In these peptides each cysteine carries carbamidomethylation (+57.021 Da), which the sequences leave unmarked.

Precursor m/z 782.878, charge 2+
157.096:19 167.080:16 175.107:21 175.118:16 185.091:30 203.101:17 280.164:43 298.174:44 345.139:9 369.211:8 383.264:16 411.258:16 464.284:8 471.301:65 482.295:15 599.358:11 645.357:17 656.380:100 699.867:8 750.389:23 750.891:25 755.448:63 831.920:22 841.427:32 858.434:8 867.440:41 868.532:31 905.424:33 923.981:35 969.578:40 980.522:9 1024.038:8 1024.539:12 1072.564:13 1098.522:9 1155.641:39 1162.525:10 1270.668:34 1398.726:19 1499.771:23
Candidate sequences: {"VGVFGAEPWTQAM[+15.9949]R": 0.90}
Formula: C70H105N19O20S
Intensity explained: 11%
Bond coverage: 4 of 13
Stretches of unproven order: V1-G2, V3-F4, G5-E7, P8-M13
Fragment annotation:
* 157.096 = b2
* 175.118 = y1
* 841.427 = y7-CH4SO
* 905.424 = y7
* 1162.525 = y10

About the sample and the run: Protease: trypsin. Spectra were recorded on Orbitrap Fusion Lumos using HCD fragmentation.